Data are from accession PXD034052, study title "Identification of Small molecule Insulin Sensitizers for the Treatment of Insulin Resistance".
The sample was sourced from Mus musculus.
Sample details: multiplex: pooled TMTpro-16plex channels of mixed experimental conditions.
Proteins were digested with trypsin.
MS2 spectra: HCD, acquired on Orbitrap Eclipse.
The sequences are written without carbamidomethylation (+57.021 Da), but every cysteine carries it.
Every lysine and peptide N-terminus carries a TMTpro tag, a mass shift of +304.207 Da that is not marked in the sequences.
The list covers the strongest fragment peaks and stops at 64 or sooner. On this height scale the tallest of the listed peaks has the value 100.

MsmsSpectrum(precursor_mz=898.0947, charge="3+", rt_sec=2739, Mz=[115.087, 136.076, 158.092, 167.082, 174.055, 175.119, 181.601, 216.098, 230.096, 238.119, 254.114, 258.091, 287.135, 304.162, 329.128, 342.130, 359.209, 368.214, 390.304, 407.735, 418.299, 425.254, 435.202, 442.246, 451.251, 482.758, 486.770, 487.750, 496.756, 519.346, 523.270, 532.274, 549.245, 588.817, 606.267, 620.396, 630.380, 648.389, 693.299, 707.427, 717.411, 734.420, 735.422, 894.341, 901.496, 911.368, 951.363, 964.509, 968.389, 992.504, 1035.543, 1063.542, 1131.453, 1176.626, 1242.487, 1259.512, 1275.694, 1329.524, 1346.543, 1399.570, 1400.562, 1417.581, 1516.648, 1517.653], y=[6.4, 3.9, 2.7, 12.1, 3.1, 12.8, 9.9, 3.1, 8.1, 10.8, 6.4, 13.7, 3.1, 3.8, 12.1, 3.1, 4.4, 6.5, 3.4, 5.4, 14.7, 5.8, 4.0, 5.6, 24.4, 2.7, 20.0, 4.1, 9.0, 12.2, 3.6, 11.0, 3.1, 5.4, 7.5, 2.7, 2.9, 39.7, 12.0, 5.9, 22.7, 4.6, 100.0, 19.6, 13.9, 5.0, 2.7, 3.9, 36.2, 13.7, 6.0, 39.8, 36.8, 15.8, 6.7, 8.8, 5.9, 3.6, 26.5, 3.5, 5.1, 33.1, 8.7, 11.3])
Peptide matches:
1) LTESPCALVASQYGW[+31.9898]SGNMER [highly likely]
PTMs: dioxidation on W15
Formula: C108[13C]7H179N29[15N]2O39S2
Theoretical neutral mass: 2691.2593 Da
Intensity explained: 77%
Backbone bonds with an ion: 19 of 20
Source protein: Endoplasmin (Hsp90b1, P08113)
Organism: Mus musculus
Neutral mass: 2691.262 Da
Interpreted peaks: y1 = 175.119; y2 = 304.162; y3 = 435.202; y4 = 549.245; y5 = 606.267; y6 = 693.299; y7 = 911.368; y8 = 968.389; y9 = 1131.453; y10 = 1259.512; y11 = 1346.543; y12 = 1417.581; y13 = 1516.648; b1 = 418.299; b2 = 519.346; b3 = 648.389; b4 = 735.422; b6 = 992.504; b7 = 1063.542; b8 = 1176.626; b9 = 1275.694; y1-NH3 = 158.092; y2-NH3 = 287.135; y7-NH3 = 894.341; y8-NH3 = 951.363; y10-NH3 = 1242.487; y11-NH3 = 1329.524; y12-H2O = 1399.570; y12-NH3 = 1400.562; b3-H2O = 630.380; b4-H2O = 717.411; a1 = 390.304; a3 = 620.396; a4 = 707.427; a6 = 964.509; a7 = 1035.543; SQ internal = 216.098; PC-CO internal = 230.096; PC internal = 258.091; PCA internal = 329.128; imm. Y = 136.076; y13 13C = 1517.653